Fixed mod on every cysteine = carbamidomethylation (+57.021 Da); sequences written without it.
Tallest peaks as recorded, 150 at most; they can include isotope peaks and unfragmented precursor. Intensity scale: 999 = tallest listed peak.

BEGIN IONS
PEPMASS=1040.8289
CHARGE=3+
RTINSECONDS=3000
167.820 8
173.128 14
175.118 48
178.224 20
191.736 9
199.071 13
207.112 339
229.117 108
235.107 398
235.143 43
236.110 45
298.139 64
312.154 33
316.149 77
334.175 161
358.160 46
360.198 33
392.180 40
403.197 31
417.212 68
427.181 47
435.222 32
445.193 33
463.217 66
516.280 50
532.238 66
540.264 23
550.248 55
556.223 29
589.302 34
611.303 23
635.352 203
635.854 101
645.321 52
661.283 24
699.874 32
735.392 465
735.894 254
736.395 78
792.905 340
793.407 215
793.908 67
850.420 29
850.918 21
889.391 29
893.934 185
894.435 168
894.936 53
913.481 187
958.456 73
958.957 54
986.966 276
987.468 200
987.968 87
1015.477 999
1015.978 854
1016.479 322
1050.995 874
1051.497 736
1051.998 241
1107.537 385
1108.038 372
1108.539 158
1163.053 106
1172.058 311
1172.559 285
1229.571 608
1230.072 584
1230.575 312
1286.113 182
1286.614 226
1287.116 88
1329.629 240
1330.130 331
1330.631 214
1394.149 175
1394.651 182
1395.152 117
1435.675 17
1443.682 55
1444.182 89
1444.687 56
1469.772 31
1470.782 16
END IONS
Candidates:
1) AYVESIDELAGGESDDAESRLPNLTQGQR, confident, 99%
Elemental formula: C129H206N38O52 | Precursor mass error: +0.2 ppm | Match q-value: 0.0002 | Protein match: DNA topoisomerase 1 (topA, A0R5D9) | Location: 465-493 | Neutral mass: 3119.465 Da | Residues whose order the peaks leave open: A1-Y2, S19-L21, P22-L24, T25-Q26, G27-Q28
Ions assigned:
mz,ion
175.12,y1
207.11,a2
229.12,VE internal
235.11,b2
236.11,b2 13C
298.14,VES-18 internal
316.15,VES internal
334.18,b3
358.16,IDE internal
360.20,y3
392.18,YVE internal
435.22,a4
445.19,ESID internal
463.22,b4
532.24,b5-18
550.25,b5
589.30,y5
635.35,y11^2+
635.85,y11^2+ 13C
645.32,b6-18
699.87,y12^2+
735.39,y13^2+
735.89,y13^2+ 13C
736.40,y13^2+ 13C2
792.91,y14^2+
793.41,y14^2+ 13C
793.91,y14^2+ 13C2
850.42,y15^2+
850.92,y15^2+ 13C
889.39,b8-18
893.93,y16^2+
894.44,y16^2+ 13C
894.94,y16^2+ 13C2
913.48,y8
958.46,y17^2+
958.96,y17^2+ 13C
986.97,y18^2+
987.47,y18^2+ 13C
987.97,y18^2+ 13C2
1015.48,y19^2+
1015.98,y19^2+ 13C
1016.48,y19^2+ 13C2
1051.00,y20^2+
1051.50,y20^2+ 13C
1052.00,y20^2+ 13C2
1107.54,y21^2+
1108.04,y21^2+ 13C
1108.54,y21^2+ 13C2
1163.05,y22-18^2+
1172.06,y22^2+
1172.56,y22^2+ 13C
1229.57,y23^2+
1230.07,y23^2+ 13C
1230.58,y23^2+ 13C2
1286.11,y24^2+
1286.61,y24^2+ 13C
1287.12,y24^2+ 13C2
1329.63,y25^2+
1330.13,y25^2+ 13C
1330.63,y25^2+ 13C2
1394.15,y26^2+
1394.65,y26^2+ 13C
1395.15,y26^2+ 13C2
1443.68,y27^2+
1444.18,y27^2+ 13C
1444.69,y27^2+ 13C2
1469.77,y13
1470.78,y13 13C

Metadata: The sample comes from Mycolicibacterium smegmatis. Sample conditions: material: cells; genotype: CarD-FLAG; treatment: anhydrotetracycline induction; dose: 1 ng/mL anhydrotetracycline; time: exponential phase (6 h); medium: Middlebrook 7H9 with 0.2% glycerol and 0.05% Tween 80; extract: anti-FLAG immunoprecipitation eluate. Enzymatic digestion was performed using trypsin. MS instrument: Orbitrap Fusion Lumos | fragmentation: HCD.